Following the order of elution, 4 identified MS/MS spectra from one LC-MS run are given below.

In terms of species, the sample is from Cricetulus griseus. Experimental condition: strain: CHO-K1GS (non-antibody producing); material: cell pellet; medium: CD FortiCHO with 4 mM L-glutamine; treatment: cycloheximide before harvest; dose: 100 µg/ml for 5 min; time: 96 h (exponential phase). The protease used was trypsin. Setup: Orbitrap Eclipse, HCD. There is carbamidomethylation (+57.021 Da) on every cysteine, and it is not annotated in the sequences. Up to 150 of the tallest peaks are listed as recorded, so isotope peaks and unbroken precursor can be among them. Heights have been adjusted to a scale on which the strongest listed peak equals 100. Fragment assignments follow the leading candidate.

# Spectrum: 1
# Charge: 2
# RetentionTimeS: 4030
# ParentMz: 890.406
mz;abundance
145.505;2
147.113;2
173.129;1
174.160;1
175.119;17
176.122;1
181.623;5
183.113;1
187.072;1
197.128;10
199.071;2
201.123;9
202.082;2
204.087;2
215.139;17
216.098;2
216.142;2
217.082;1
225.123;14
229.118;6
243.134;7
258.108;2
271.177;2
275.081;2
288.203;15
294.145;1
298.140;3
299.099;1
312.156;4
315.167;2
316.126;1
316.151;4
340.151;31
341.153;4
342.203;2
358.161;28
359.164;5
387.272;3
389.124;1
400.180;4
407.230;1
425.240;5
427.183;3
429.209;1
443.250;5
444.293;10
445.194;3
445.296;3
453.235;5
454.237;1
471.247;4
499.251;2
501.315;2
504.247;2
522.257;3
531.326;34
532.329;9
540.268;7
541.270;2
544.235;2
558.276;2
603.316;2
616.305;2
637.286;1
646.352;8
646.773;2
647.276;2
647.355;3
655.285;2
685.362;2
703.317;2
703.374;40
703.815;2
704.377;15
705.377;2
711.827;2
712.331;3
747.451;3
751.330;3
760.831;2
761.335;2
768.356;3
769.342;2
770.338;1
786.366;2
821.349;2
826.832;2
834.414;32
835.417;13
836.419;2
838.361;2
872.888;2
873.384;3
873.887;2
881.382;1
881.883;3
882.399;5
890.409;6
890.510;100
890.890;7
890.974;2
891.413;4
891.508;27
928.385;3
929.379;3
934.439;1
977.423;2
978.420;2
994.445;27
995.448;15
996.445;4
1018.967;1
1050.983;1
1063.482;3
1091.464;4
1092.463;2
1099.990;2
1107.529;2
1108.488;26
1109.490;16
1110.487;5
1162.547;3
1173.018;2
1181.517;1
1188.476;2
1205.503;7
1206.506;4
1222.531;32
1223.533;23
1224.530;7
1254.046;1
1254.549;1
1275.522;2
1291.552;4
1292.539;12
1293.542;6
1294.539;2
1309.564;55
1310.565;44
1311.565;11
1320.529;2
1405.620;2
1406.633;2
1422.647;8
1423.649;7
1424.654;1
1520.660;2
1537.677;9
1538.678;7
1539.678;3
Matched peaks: 175.12 y1, 288.20 y2, 387.27 y3, 444.29 y4, 531.33 y5, 646.35 y6, 703.37 y7, 834.41 y8, 994.45 y9, 1108.49 y10, 1222.53 y11, 1309.56 y12, 655.29 y12²⁺, 1422.65 y13, 711.83 y13²⁺, 1537.68 y14, 769.34 y14²⁺, 243.13 b2, 358.16 b3, 471.25 b4, 558.28 b5, 786.37 b7, 271.18 y2-NH3, 685.36 y7-H2O, 977.42 y9-NH3, 1091.46 y10-NH3, 1205.50 y11-NH3, 1291.55 y12-H2O, 1292.54 y12-NH3, 646.77 y12-NH3²⁺, 1405.62 y13-NH3, 703.32 y13-NH3²⁺, 1520.66 y14-NH3, 760.83 y14-NH3²⁺, 225.12 b2-H2O, 340.15 b3-H2O, 453.24 b4-H2O, 540.27 b5-H2O, 768.36 b7-H2O, 928.39 b8-H2O, 215.14 a2, 443.25 a4, 881.88 parent-NH3²⁺, 890.41 parent²⁺, 173.13 LS-CO internal, 183.11 LS-H2O internal, 201.12 LS internal, 202.08 SN internal, 229.12 LD internal, 275.08 NC internal, 298.14 DLS-H2O internal, 315.17 LSN internal, 316.13 SNN internal, 316.15 DLS internal, 342.20 LDL internal, 389.12 NNC internal, 429.21 LSNN internal, 176.12 y1 M+1, 216.14 a2 M+1, 341.15 b3-H2O M+1, 359.16 b3 M+1, 445.30 y4 M+1, 454.24 b4-H2O M+1, 532.33 y5 M+1, 541.27 b5-H2O M+1, 647.28 y12-NH3²⁺ M+1, 647.36 y6 M+1, 703.82 y13-NH3²⁺ M+1, 704.38 y7 M+1, 705.38 y7 M+2, 712.33 y13²⁺ M+1, 761.34 y14-NH3²⁺ M+1, 835.42 y8 M+1, 836.42 y8 M+2, 978.42 y9-NH3 M+1, 995.45 y9 M+1, 996.45 y9 M+2, 1092.46 y10-NH3 M+1, 1109.49 y10 M+1, 1110.49 y10 M+2, 1206.51 y11-NH3 M+1, 1223.53 y11 M+1, 1224.53 y11 M+2, 1293.54 y12-NH3 M+1, 1294.54 y12-NH3 M+2, 1310.57 y12 M+1, 1311.57 y12 M+2, 1406.63 y13-NH3 M+1, 1423.65 y13 M+1, 1424.65 y13 M+2, 1538.68 y14 M+1, 1539.68 y14 M+2
Assignment: ELDLSNNCMGDSGVLR, 0.99
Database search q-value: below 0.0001

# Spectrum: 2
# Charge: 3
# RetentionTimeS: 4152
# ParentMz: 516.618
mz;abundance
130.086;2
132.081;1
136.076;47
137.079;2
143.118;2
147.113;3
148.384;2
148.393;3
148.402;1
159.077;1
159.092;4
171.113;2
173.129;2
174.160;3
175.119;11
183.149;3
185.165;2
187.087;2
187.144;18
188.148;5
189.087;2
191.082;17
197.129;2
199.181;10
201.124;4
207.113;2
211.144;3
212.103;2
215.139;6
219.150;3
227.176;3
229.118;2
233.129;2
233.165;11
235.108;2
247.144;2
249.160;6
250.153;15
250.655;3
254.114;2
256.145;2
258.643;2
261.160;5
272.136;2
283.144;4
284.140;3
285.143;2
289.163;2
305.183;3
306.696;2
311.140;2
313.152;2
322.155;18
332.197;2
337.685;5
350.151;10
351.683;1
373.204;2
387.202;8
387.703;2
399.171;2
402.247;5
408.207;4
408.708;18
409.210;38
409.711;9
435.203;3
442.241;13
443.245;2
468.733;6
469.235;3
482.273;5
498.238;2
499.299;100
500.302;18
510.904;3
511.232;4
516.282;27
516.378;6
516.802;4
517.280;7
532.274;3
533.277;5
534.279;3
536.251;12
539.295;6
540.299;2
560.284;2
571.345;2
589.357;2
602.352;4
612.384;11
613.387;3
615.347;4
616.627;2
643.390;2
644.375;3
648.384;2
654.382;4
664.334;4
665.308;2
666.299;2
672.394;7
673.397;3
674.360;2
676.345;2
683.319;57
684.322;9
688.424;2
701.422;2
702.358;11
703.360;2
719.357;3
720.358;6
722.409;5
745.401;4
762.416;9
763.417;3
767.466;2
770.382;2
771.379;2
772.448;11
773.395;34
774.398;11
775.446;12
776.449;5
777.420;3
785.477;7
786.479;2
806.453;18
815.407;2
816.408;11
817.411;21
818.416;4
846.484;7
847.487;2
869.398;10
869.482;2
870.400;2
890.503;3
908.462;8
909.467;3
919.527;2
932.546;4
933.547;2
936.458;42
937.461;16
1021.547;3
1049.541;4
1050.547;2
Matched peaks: 175.12 y1, 289.16 y2, 402.25 y3, 499.30 y4, 250.15 y4²⁺, 612.38 y5, 306.70 y5²⁺, 775.45 y6, 846.48 y7, 442.24 b4, 539.30 b5, 702.36 b6, 351.68 b6²⁺, 773.40 b7, 387.20 b7²⁺, 936.46 b8, 468.73 b8²⁺, 1049.54 b9, 272.14 y2-NH3, 482.27 y4-NH3, 674.36 a6, 745.40 a7, 908.46 a8, 1021.55 a9, 183.15 IP-CO internal, 201.12 LD-CO internal, 207.11 YA-CO internal, 211.14 IP internal, 229.12 LD internal, 235.11 YA internal, 136.08 Imm-Y, 137.08 Imm-Y M+1, 250.66 y4²⁺ M+1, 387.70 b7²⁺ M+1, 443.25 b4 M+1, 469.24 b8²⁺ M+1, 500.30 y4 M+1, 540.30 b5 M+1, 613.39 y5 M+1, 703.36 b6 M+1, 774.40 b7 M+1, 776.45 y6 M+1, 847.49 y7 M+1, 909.47 a8 M+1, 937.46 b8 M+1, 1050.55 b9 M+1
Assignment: GRLDPYAYIPLNR, 0.99
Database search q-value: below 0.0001
Probable co-eluting peptide: YWFTMER [z=2] - 350.15 b2, 435.20 y3, 536.25 y4, 683.32 y5, 869.40 y6

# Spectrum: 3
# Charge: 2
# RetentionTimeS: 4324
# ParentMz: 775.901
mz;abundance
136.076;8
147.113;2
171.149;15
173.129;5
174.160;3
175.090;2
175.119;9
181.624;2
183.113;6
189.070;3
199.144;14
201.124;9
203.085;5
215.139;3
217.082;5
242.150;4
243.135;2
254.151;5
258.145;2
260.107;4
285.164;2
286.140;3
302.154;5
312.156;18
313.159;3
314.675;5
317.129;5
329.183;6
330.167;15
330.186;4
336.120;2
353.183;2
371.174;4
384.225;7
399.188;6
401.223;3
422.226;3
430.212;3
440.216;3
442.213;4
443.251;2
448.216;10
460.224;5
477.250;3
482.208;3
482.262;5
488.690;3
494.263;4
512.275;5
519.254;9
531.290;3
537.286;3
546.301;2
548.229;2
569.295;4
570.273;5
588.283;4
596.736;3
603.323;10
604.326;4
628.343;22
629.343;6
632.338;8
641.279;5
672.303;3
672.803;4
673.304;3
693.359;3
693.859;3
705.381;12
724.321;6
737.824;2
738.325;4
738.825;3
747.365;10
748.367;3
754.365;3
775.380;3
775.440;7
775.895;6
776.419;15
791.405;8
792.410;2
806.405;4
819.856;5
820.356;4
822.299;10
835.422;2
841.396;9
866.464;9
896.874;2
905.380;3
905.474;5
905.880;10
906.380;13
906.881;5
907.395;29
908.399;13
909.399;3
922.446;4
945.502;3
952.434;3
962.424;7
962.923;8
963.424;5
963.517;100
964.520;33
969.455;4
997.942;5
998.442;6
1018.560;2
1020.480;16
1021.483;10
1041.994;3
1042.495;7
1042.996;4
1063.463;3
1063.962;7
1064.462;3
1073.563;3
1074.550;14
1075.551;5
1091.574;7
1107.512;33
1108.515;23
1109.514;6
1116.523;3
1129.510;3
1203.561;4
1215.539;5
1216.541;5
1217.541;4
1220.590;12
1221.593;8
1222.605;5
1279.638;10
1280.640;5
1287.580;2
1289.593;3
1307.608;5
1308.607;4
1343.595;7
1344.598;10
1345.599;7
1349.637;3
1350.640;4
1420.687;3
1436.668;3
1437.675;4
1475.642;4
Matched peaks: 147.11 y1, 422.23 y4, 569.30 y5, 866.46 y8, 963.52 y9, 482.26 y9²⁺, 1091.57 y10, 1279.64 y12, 329.18 b4, 460.22 b5, 588.28 b6, 945.50 y9-H2O, 1073.56 y10-H2O, 1074.55 y10-NH3, 537.29 y10-H2O²⁺, 254.15 b3-H2O, 442.21 b5-H2O, 570.27 b6-H2O, 775.90 parent²⁺, 258.15 SIG internal, 302.15 IGM internal, 317.13 GMQ internal, 430.21 IGMQ internal, 964.52 y9 M+1, 1075.55 y10-NH3 M+1, 1280.64 y12 M+1
Assignment: ASIGMQPPSLFSSTK, 0.99
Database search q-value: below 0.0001
Probable co-eluting peptide: ISELSLCDLAGSER [z=2] - 175.12 y1, 201.12 b2, 330.17 b3, 443.25 b4, 448.22 y4, 519.25 y5, 632.34 y6, 747.37 y7, 907.40 y8, 1020.48 y9, 1107.51 y10, 1220.59 y11, 1349.64 y12, 1436.67 y13

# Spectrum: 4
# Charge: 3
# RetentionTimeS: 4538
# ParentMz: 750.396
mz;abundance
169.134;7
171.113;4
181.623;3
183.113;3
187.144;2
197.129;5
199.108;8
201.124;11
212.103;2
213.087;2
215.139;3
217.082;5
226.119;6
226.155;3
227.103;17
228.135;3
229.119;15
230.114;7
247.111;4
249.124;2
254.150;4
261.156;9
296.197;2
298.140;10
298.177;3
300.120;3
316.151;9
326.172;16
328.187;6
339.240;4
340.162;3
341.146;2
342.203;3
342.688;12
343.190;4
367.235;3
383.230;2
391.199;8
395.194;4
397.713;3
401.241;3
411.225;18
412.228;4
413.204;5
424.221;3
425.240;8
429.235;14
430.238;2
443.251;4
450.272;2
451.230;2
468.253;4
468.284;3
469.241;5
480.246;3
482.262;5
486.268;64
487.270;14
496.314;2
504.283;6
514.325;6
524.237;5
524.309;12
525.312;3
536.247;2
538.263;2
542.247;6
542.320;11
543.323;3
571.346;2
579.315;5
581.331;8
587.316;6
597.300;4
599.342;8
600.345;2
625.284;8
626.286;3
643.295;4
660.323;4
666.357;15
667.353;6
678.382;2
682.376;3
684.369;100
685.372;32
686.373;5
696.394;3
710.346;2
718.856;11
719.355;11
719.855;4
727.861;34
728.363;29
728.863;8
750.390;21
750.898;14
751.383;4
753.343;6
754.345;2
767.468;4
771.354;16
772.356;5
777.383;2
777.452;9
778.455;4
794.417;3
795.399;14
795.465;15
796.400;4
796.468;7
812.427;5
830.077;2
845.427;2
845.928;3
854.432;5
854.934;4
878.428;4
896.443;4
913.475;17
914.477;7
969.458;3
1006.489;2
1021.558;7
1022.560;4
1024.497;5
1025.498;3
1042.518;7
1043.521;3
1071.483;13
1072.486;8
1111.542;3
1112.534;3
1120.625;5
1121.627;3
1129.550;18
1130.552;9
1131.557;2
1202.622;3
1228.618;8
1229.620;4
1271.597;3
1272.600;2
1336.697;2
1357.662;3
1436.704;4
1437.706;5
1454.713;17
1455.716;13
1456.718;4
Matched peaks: 261.16 y2, 486.27 y4, 587.32 y5, 684.37 y6, 342.69 y6²⁺, 812.43 y7, 913.48 y8, 1042.52 y9, 1129.55 y10, 1228.62 y11, 1357.66 y12, 1454.71 y13, 727.86 y13²⁺, 854.43 y16²⁺, 229.12 b2, 328.19 b3, 429.24 b4, 542.32 b5, 599.34 b6, 696.39 b7, 795.47 b8, 1021.56 b10, 1120.63 b11, 1336.70 b13, 469.24 y4-NH3, 666.36 y6-H2O, 794.42 y7-H2O, 795.40 y7-NH3, 397.71 y7-H2O²⁺, 896.44 y8-NH3, 1111.54 y10-H2O, 1112.53 y10-NH3, 1436.70 y13-H2O, 718.86 y13-H2O²⁺, 719.36 y13-NH3²⁺, 845.43 y16-H2O²⁺, 411.23 b4-H2O, 524.31 b5-H2O, 581.33 b6-H2O, 678.38 b7-H2O, 777.45 b8-H2O, 201.12 a2, 401.24 a4, 514.33 a5, 571.35 a6, 767.47 a8, 750.39 parent³⁺, 169.13 PV-CO internal, 171.11 LG internal, 187.14 TL-CO internal, 197.13 PV internal, 199.11 PT internal, 212.10 TQ-H2O internal, 215.14 TL internal, 217.08 SE internal, 226.12 QP internal, 227.10 PE internal, 230.11 TQ internal, 254.15 GPV internal, 298.14 DVT-H2O internal, 316.15 DVT internal, 326.17 VPE internal, 340.16 PQN internal, 367.24 LGPV internal, 413.20 PEVS internal, 424.22 QPTP internal, 425.24 VPEV internal, 538.26 PTPQN internal, 542.25 PEVSE internal, 643.30 PEVSET internal, 343.19 y6²⁺ M+1, 412.23 b4-H2O M+1, 430.24 b4 M+1, 487.27 y4 M+1, 525.31 b5-H2O M+1, 543.32 b5 M+1, 600.35 b6 M+1, 685.37 y6 M+1, 686.37 y6 M+2, 719.86 y13-NH3²⁺ M+1, 728.36 y13²⁺ M+1, 728.86 y13²⁺ M+2, 778.46 b8-H2O M+1, 796.40 y7-NH3 M+1, 796.47 b8 M+1, 845.93 y16-H2O²⁺ M+1, 854.93 y16²⁺ M+1, 914.48 y8 M+1, 1022.56 b10 M+1, 1043.52 y9 M+1, 1121.63 b11 M+1, 1130.55 y10 M+1, 1131.56 y10 M+2, 1229.62 y11 M+1, 1437.71 y13-H2O M+1, 1455.72 y13 M+1, 1456.72 y13 M+2
Assignment: LDVTLGPVPEVSETQPTPQNK, 0.99
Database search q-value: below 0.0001